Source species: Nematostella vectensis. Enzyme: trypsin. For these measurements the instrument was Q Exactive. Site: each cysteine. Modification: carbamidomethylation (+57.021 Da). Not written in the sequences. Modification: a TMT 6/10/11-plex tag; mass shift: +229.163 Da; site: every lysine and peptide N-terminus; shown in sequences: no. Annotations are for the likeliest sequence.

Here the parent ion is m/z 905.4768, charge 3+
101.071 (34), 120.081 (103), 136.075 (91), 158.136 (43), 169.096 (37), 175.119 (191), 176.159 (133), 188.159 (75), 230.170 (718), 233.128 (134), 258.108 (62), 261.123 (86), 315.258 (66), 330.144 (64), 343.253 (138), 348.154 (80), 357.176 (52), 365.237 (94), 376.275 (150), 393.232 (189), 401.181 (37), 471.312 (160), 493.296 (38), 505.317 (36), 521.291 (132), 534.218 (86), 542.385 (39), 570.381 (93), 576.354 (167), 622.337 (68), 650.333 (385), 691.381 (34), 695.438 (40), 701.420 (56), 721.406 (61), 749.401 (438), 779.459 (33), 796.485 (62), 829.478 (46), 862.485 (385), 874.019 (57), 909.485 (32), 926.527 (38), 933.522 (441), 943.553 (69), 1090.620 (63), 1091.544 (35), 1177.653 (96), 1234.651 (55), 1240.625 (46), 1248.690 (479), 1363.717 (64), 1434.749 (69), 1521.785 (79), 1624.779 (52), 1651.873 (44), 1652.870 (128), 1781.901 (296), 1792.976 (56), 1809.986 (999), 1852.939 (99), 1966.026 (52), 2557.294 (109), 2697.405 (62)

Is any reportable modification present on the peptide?
No, none to report.

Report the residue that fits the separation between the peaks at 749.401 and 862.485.
The distance between the peaks is 113.084, which fits the residue mass of leucine or isoleucine (L/I), 113.084.

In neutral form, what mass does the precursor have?
In daltons, 2713.409, from (m/z − 1.00728) × 3.

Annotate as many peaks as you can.
  175.12 y1 +R
  695.44 y3 +YK
  796.49 y4 +T
  943.55 y5 +F
  1090.62 y6 +F
  1177.65 y7 +S
  1248.69 y8 +A
  1363.72 y9 +D
  1434.75 y10 +A
  1521.79 y11 +S
  1781.90 y13 +PY
  1852.94 y14 +A
  1966.03 y15 +L
  393.23 b1 +Y
  521.29 b2 +Q
  650.33 b3 +E
  749.40 b4 +V
  862.49 b5 +L
  933.52 b6 +A
  779.46 y4-NH3
  926.53 y5-NH3
  365.24 a1
  493.30 a2
  622.34 a3
  721.41 a4
  169.10 internal AP
  233.13 internal PY-CO
  258.11 internal QE
  261.12 internal PY
  330.14 internal PYS-H2O
  348.15 internal PYS
  357.18 internal QEV
  534.22 internal PYSAD
  101.07 Imm-Q
  120.08 Imm-F
  136.08 Imm-Y
  230.17 cleaved tag

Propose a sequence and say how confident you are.
YQEVLAPYSADASFFTYKR - confident

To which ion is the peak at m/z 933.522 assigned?
The peak at m/z 933.522 comes from b6, that is, the first 6 residues (YQEVLA), charge 1+.